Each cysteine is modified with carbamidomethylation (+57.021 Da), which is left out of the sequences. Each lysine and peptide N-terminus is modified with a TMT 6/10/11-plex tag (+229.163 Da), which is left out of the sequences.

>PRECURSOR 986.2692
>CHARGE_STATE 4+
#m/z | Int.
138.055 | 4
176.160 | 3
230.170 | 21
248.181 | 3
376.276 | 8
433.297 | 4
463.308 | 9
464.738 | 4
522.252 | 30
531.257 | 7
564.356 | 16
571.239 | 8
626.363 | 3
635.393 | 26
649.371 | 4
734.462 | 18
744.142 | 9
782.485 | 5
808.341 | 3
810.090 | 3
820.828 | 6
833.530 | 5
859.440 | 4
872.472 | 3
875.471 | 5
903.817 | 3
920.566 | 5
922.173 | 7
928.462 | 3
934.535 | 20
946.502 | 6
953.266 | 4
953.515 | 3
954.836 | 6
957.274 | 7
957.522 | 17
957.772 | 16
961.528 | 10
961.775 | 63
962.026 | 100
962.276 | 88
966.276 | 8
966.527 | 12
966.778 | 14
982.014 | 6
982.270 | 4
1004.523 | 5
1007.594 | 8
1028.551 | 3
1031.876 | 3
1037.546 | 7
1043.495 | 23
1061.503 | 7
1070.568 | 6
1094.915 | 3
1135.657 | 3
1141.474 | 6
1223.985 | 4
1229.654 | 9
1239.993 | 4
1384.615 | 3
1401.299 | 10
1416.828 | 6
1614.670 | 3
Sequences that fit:
- ESRQES[+79.9663]DPEDDDVKKPALQSSVVATSK, 80%
- ES[+79.9663]RQESDPEDDDVKKPALQSSVVATSK, 20%
Protein's organism: Rattus norvegicus
Precursor neutral mass: 3941.048 Da
Annotation for the leading candidate: {"230.17": "tag ion", "376.28": "y1", "463.31": "y2", "464.74": "b6-H3PO4²⁺", "522.25": "b7-H3PO4²⁺", "564.36": "y3", "571.24": "b7²⁺", "635.39": "y4", "734.46": "y5", "744.14": "y15³⁺", "782.49": "y16³⁺", "820.83": "y17³⁺", "833.53": "y6", "859.44": "b5", "920.57": "y7", "928.46": "b6-H3PO4", "934.54": "y20³⁺", "961.78": "precursor-H3PO4⁴⁺", "962.03": "precursor-H3PO4⁴⁺ iso1", "962.28": "precursor-H3PO4⁴⁺ iso2", "982.01": "precursor-NH3⁴⁺", "982.27": "precursor-NH3⁴⁺ iso1", "1007.59": "y8", "1028.55": "y22³⁺", "1043.50": "b7-H3PO4", "1135.66": "y9", "1141.47": "b7", "1384.62": "b10-H3PO4", "1401.30": "y20²⁺", "1416.83": "y12", "1614.67": "b12-H3PO4"}

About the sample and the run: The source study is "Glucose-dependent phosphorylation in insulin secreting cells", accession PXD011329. The analysed material came from Rattus norvegicus. Experimental condition: strain: INS-1E; material: cell lysate; medium: Krebs-Ringer bicarbonate HEPES buffer; extract: TiO2 phosphopeptide-enriched; multiplexed conditions: high glucose 16.7 mM and low glucose 2.5 mM at 5, 30 and 60 min. The proteins had been digested by trypsin. Instrument | LTQ Orbitrap Elite.